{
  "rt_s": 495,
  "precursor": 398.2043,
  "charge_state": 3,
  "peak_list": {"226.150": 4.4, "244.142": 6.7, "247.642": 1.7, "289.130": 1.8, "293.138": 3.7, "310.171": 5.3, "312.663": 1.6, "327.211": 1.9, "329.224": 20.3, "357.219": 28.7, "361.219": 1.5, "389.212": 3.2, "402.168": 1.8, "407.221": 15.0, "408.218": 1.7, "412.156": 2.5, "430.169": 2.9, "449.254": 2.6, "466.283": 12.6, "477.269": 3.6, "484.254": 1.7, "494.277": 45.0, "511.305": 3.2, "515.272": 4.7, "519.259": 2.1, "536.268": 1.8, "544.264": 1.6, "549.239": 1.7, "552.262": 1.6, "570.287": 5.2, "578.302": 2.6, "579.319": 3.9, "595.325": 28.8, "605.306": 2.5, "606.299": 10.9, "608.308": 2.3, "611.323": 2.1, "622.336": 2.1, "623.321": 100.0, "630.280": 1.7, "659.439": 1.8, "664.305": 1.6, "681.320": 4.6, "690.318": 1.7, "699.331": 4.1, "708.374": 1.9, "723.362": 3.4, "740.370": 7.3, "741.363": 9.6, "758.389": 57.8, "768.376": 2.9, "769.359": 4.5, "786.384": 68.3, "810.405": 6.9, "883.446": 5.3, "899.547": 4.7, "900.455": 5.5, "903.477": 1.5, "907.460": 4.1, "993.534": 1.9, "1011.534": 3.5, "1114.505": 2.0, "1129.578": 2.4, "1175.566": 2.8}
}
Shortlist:
* RSIHEYPKY	99%
Modifications: none; Formula: C55H81N15O15; Theoretical neutral mass: 1191.6037 Da; Mass error: -10.5 ppm; Share of listed intensity explained: 82%; Bond coverage: 7 of 8; Measured neutral mass: 1191.591 Da
Assigned peaks:
int PK: 226.150
b2: 244.142
b4^2: 247.642
y2-17: 293.138
y2: 310.171
a3: 329.224
b3: 357.219
y3-18: 389.212
y3: 407.221
y3 iso1: 408.218
int HEY-18: 412.156
int HEY: 430.169
a4: 466.283
b4-17: 477.269
b4: 494.277
y4: 570.287
a5: 595.325
b5-18: 605.306
b5-17: 606.299
b5: 623.321
y5-18: 681.320
y5: 699.331
a6: 758.389
b6-18: 768.376
b6-17: 769.359
b6: 786.384
b7: 883.446
b8-18: 993.534
b8: 1011.534

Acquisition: The specimen is from Homo sapiens. Conditions of this sample: material: pleural effusion cells; clinical group: epithelioid malignant pleural mesothelioma; extract: HLA class I peptides (W6/32 immunoprecipitation). Digestion protocol: none (no protease). Acquisition instrument: Bruker Daltonics timsTOF series.